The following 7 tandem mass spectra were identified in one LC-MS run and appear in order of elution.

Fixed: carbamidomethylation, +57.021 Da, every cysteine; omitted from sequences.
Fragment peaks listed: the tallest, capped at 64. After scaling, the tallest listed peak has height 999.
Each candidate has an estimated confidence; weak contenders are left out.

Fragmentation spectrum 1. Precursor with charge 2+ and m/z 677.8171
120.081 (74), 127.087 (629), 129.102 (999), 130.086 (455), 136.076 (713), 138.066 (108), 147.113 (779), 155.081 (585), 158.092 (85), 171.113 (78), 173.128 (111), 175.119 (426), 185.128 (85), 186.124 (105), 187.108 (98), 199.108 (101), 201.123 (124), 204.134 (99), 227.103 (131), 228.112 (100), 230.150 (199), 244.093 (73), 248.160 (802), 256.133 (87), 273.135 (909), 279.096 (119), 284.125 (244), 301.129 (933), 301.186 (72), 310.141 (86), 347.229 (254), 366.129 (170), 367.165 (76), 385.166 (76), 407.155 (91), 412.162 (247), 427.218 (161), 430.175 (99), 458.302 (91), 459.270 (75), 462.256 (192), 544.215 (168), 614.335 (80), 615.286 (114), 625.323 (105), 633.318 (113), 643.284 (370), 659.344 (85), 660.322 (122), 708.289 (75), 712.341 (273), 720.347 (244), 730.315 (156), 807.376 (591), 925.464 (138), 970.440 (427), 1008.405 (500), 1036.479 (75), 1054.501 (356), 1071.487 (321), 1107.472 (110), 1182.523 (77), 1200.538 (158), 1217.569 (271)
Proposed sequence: HYENVSYDVTK
Match confidence: very high
Other contenders: none
Modifications: none
Observed mass: 1353.620 Da
Residues whose order the peaks leave open: none
What each peak is:
120.081 74 ?
127.087 629 ?
129.102 999 y1-H2O
130.086 455 y1-NH3
136.076 713 Y immonium
138.066 108 ?
147.113 779 y1
155.081 585 ?
158.092 85 ?
171.113 78 ?
173.128 111 VT-CO internal
175.119 426 ?
185.128 85 ?
186.124 105 ?
187.108 98 VS internal
199.108 101 ?
201.123 124 VT internal
204.134 99 ?
227.103 131 ?
228.112 100 ?
230.150 199 y2-H2O
244.093 73 EN internal
248.160 802 y2
256.133 87 ?
273.135 909 a2
279.096 119 YD internal
284.125 244 ?
301.129 933 b2
301.186 72 ?
310.141 86 ?
347.229 254 y3
366.129 170 SYD internal
367.165 76 ?
385.166 76 ?
407.155 91 YEN internal
412.162 247 b3-H2O
427.218 161 ?
430.175 99 b3
458.302 91 ?
459.270 75 ?
462.256 192 y4
544.215 168 b4
614.335 80 ?
615.286 114 a5
625.323 105 y5
633.318 113 ?
643.284 370 b5
659.344 85 ?
660.322 122 ?
708.289 75 ?
712.341 273 ?
720.347 244 ?
730.315 156 b6
807.376 591 ?
925.464 138 y8
970.440 427 ?
1008.405 500 b8
1036.479 75 ?
1054.501 356 y9
1071.487 321 ?
1107.472 110 b9
1182.523 77 ?
1200.538 158 y10-NH3
1217.569 271 y10

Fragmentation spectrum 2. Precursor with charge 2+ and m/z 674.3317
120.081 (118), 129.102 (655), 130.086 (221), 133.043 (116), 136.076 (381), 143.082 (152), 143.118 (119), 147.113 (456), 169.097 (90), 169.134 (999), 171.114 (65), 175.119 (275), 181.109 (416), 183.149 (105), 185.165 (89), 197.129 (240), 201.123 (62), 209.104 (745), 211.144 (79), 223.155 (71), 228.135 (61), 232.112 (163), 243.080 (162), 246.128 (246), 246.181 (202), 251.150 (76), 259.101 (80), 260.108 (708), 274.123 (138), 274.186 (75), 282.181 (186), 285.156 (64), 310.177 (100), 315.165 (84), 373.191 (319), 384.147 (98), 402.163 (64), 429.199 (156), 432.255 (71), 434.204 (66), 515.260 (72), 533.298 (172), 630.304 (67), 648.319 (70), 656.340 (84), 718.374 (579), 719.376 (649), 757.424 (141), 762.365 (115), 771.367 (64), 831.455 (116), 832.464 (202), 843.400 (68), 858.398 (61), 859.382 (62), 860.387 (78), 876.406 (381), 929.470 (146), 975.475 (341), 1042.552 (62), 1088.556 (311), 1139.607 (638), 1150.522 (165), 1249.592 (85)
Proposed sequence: VCLVNNDTGEVK
Match confidence: very high
Other contenders: none
Modifications: only the fixed ones
Observed mass: 1346.649 Da
Residues whose order the peaks leave open: V1-C2, T8-E10
What each peak is:
120.081 118 ?
129.102 655 y1-H2O
130.086 221 y1-NH3
133.043 116 C(cam) immonium
136.076 381 ?
143.082 152 ?
143.118 119 ?
147.113 456 y1
169.097 90 ?
169.134 999 ?
171.114 65 ?
175.119 275 ?
181.109 416 ?
183.149 105 ?
185.165 89 ?
197.129 240 ?
201.123 62 ?
209.104 745 ?
211.144 79 ?
223.155 71 ?
228.135 61 ?
232.112 163 a2
243.080 162 ?
246.128 246 ?
246.181 202 y2
251.150 76 ?
259.101 80 ?
260.108 708 b2
274.123 138 ?
274.186 75 ?
282.181 186 ?
285.156 64 ?
310.177 100 ?
315.165 84 ?
373.191 319 b3
384.147 98 ?
402.163 64 ?
429.199 156 ?
432.255 71 ?
434.204 66 ?
515.260 72 ?
533.298 172 y5
630.304 67 y6-H2O
648.319 70 y6
656.340 84 ?
718.374 579 ?
719.376 649 ?
757.424 141 ?
762.365 115 y7
771.367 64 ?
831.455 116 ?
832.464 202 ?
843.400 68 ?
858.398 61 y8-H2O
859.382 62 y8-NH3
860.387 78 ?
876.406 381 y8
929.470 146 ?
975.475 341 y9
1042.552 62 ?
1088.556 311 y10
1139.607 638 ?
1150.522 165 ?
1249.592 85 ?

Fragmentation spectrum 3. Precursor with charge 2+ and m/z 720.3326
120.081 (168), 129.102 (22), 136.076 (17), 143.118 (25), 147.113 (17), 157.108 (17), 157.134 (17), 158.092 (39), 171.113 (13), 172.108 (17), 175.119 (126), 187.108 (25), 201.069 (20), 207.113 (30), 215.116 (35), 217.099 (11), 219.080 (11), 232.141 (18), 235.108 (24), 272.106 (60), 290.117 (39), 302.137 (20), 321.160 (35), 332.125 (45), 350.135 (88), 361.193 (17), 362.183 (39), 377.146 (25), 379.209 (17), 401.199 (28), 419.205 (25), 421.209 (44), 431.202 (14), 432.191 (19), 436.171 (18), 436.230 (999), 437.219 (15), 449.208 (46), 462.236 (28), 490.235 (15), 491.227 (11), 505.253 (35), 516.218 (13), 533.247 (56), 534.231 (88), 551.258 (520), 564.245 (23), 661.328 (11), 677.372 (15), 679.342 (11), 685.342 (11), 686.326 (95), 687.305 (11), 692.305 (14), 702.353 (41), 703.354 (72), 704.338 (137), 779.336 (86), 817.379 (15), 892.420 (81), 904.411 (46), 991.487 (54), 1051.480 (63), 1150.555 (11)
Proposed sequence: MSAVFSDGQEVNR
Match confidence: very high
Other contenders: none
Modifications: none
Observed mass: 1438.651 Da
Residues whose order the peaks leave open: M1-S2, G8-N12
What each peak is:
120.081 168 F immonium
129.102 22 ?
136.076 17 ?
143.118 25 ?
147.113 17 ?
157.108 17 y1-H2O
157.134 17 ?
158.092 39 y1-NH3
171.113 13 ?
172.108 17 ?
175.119 126 y1
187.108 25 ?
201.069 20 b2-H2O
207.113 30 ?
215.116 35 ?
217.099 11 ?
219.080 11 b2
232.141 18 ?
235.108 24 ?
272.106 60 b3-H2O
290.117 39 b3
302.137 20 ?
321.160 35 ?
332.125 45 ?
350.135 88 ?
361.193 17 ?
362.183 39 ?
377.146 25 ?
379.209 17 ?
401.199 28 ?
419.205 25 ?
421.209 44 ?
431.202 14 ?
432.191 19 ?
436.171 18 ?
436.230 999 ?
437.219 15 ?
449.208 46 ?
462.236 28 ?
490.235 15 ?
491.227 11 ?
505.253 35 ?
516.218 13 ?
533.247 56 ?
534.231 88 ?
551.258 520 ?
564.245 23 ?
661.328 11 ?
677.372 15 ?
679.342 11 ?
685.342 11 ?
686.326 95 ?
687.305 11 ?
692.305 14 ?
702.353 41 y6
703.354 72 ?
704.338 137 ?
779.336 86 ?
817.379 15 y7
892.420 81 ?
904.411 46 y8
991.487 54 ?
1051.480 63 y9
1150.555 11 y10

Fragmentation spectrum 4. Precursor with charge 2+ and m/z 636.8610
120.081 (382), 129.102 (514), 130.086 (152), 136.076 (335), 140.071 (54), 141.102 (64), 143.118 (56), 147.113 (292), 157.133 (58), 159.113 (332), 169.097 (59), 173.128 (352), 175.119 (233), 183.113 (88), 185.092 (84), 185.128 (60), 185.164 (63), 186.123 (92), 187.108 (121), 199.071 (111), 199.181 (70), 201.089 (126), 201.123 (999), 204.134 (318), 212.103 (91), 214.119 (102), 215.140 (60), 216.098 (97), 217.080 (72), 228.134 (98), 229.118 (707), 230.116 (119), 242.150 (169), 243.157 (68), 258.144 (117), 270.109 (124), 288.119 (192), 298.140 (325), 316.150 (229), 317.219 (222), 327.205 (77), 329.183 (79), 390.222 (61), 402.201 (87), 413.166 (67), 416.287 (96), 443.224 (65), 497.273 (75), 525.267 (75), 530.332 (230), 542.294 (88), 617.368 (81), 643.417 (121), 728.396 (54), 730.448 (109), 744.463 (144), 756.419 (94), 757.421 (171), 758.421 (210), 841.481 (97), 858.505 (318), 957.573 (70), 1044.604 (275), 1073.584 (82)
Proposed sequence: VESVNTINVLGK
Match confidence: very high
Other contenders: none
Modifications: none
Observed mass: 1271.707 Da
Residues whose order the peaks leave open: V1-E2
What each peak is:
120.081 382 ?
129.102 514 y1-H2O
130.086 152 y1-NH3
136.076 335 ?
140.071 54 ?
141.102 64 ?
143.118 56 ?
147.113 292 y1
157.133 58 ?
159.113 332 ?
169.097 59 ?
173.128 352 ?
175.119 233 ?
183.113 88 ?
185.092 84 ?
185.128 60 ?
185.164 63 ?
186.123 92 y2-H2O
187.108 121 y2-NH3
199.071 111 ES-H2O internal
199.181 70 ?
201.089 126 ?
201.123 999 a2
204.134 318 y2
212.103 91 ?
214.119 102 VN internal
215.140 60 TI internal
216.098 97 NT internal
217.080 72 ES internal
228.134 98 IN internal
229.118 707 b2
230.116 119 ?
242.150 169 ?
243.157 68 ?
258.144 117 ?
270.109 124 ?
288.119 192 ?
298.140 325 b3-H2O
316.150 229 b3
317.219 222 y3
327.205 77 INV internal
329.183 79 NTI internal
390.222 61 ?
402.201 87 SVNT internal
413.166 67 ?
416.287 96 y4
443.224 65 NTIN internal
497.273 75 ?
525.267 75 ?
530.332 230 y5
542.294 88 ?
617.368 81 ?
643.417 121 y6
728.396 54 ?
730.448 109 ?
744.463 144 y7
756.419 94 ?
757.421 171 ?
758.421 210 ?
841.481 97 y8-NH3
858.505 318 y8
957.573 70 y9
1044.604 275 y10
1073.584 82 ?

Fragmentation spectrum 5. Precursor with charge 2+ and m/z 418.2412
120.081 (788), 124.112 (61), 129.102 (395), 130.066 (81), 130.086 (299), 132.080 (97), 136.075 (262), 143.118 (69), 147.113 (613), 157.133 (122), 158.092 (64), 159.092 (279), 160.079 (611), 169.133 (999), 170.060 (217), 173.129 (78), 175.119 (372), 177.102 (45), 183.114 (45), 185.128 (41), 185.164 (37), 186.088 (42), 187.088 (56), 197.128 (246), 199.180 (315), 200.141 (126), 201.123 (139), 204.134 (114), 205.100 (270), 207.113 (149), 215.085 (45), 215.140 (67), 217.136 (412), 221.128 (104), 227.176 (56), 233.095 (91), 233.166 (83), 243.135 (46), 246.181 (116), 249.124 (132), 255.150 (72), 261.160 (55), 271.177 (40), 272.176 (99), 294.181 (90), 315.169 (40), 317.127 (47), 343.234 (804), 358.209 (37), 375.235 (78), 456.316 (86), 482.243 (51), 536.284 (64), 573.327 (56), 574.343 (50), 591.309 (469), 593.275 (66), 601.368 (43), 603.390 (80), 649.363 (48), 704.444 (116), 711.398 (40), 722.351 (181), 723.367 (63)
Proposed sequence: MTFIPVK
Match confidence: very high
Other contenders: none
Modifications: none
Observed mass: 834.468 Da
Residues whose order the peaks leave open: M1-T2
What each peak is:
120.081 788 F immonium
124.112 61 ?
129.102 395 y1-H2O
130.066 81 ?
130.086 299 y1-NH3
132.080 97 ?
136.075 262 ?
143.118 69 ?
147.113 613 y1
157.133 122 ?
158.092 64 ?
159.092 279 ?
160.079 611 ?
169.133 999 ?
170.060 217 ?
173.129 78 ?
175.119 372 ?
177.102 45 ?
183.114 45 ?
185.128 41 ?
185.164 37 ?
186.088 42 ?
187.088 56 ?
197.128 246 ?
199.180 315 ?
200.141 126 ?
201.123 139 ?
204.134 114 ?
205.100 270 a2
207.113 149 ?
215.085 45 b2-H2O
215.140 67 ?
217.136 412 ?
221.128 104 ?
227.176 56 ?
233.095 91 b2
233.166 83 ?
243.135 46 ?
246.181 116 y2
249.124 132 ?
255.150 72 ?
261.160 55 ?
271.177 40 ?
272.176 99 ?
294.181 90 ?
315.169 40 ?
317.127 47 ?
343.234 804 y3
358.209 37 ?
375.235 78 ?
456.316 86 y4
482.243 51 ?
536.284 64 ?
573.327 56 ?
574.343 50 ?
591.309 469 ?
593.275 66 ?
601.368 43 ?
603.390 80 y5
649.363 48 ?
704.444 116 ?
711.398 40 ?
722.351 181 ?
723.367 63 ?

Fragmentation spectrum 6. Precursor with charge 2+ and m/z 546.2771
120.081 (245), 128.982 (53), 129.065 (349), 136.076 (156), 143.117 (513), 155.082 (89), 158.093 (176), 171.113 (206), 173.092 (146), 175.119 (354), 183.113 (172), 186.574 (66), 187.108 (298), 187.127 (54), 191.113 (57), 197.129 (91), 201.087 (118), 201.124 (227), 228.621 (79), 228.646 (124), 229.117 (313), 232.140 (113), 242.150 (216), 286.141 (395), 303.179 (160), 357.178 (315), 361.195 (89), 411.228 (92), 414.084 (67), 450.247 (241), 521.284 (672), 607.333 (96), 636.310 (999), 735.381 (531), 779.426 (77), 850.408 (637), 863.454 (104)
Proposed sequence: AGLDVDAFAGR
Match confidence: very high
Other contenders: none
Modifications: none
Observed mass: 1090.540 Da
Residues whose order the peaks leave open: A1-G2
What each peak is:
120.081 245 F immonium
128.982 53 ?
129.065 349 b2
136.076 156 ?
143.117 513 GL-CO internal
155.082 89 ?
158.093 176 y1-NH3
171.113 206 GL internal
173.092 146 ?
175.119 354 y1
183.113 172 ?
186.574 66 ?
187.108 298 ?
187.127 54 ?
191.113 57 ?
197.129 91 ?
201.087 118 ?
201.124 227 LD-CO internal
228.621 79 ?
228.646 124 ?
229.117 313 LD internal
232.140 113 y2
242.150 216 b3
286.141 395 GLD internal
303.179 160 y3
357.178 315 b4
361.195 89 ?
411.228 92 ?
414.084 67 ?
450.247 241 y4
521.284 672 y5
607.333 96 ?
636.310 999 y6
735.381 531 y7
779.426 77 ?
850.408 637 y8
863.454 104 ?

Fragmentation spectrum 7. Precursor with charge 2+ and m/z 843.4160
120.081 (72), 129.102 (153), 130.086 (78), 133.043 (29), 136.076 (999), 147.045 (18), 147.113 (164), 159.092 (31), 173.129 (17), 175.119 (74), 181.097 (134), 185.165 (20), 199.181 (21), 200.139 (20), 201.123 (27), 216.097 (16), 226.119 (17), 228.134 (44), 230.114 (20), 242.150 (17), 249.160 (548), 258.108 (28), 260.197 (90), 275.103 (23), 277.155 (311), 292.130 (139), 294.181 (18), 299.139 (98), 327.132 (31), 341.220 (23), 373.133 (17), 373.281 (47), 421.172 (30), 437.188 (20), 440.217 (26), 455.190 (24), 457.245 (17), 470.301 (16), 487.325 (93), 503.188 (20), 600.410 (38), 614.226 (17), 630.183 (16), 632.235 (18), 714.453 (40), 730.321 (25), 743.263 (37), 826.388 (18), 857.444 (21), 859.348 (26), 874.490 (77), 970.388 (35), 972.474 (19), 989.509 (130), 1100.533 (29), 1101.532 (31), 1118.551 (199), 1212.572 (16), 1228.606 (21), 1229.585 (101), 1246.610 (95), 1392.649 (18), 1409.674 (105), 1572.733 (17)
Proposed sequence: IYYQEDCNLNLLK
Match confidence: very high
Other contenders: none
Modifications: only the fixed ones
Observed mass: 1684.817 Da
Residues whose order the peaks leave open: none
What each peak is:
120.081 72 ?
129.102 153 y1-H2O
130.086 78 y1-NH3
133.043 29 C(cam) immonium
136.076 999 Y immonium
147.045 18 ?
147.113 164 y1
159.092 31 ?
173.129 17 ?
175.119 74 ?
181.097 134 ?
185.165 20 ?
199.181 21 ?
200.139 20 NL-CO internal
201.123 27 ?
216.097 16 ?
226.119 17 ?
228.134 44 NL internal
230.114 20 QE-CO internal
242.150 17 ?
249.160 548 a2
258.108 28 QE internal
260.197 90 y2
275.103 23 ?
277.155 311 b2
292.130 139 YQ internal
294.181 18 ?
299.139 98 YY-CO internal
327.132 31 YY internal
341.220 23 LNL internal
373.133 17 QED internal
373.281 47 y3
421.172 30 YQE internal
437.188 20 ?
440.217 26 b3
455.190 24 YYQ internal
457.245 17 ?
470.301 16 y4-NH3
487.325 93 y4
503.188 20 ?
600.410 38 y5
614.226 17 ?
630.183 16 ?
632.235 18 ?
714.453 40 y6
730.321 25 ?
743.263 37 ?
826.388 18 ?
857.444 21 ?
859.348 26 ?
874.490 77 y7
970.388 35 ?
972.474 19 y8-NH3
989.509 130 y8
1100.533 29 y9-H2O
1101.532 31 y9-NH3
1118.551 199 y9
1212.572 16 ?
1228.606 21 y10-H2O
1229.585 101 y10-NH3
1246.610 95 y10
1392.649 18 y11-NH3
1409.674 105 y11
1572.733 17 y12

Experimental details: Enzyme: trypsin. Fragment spectra were generated by HCD and measured on Q Exactive HF.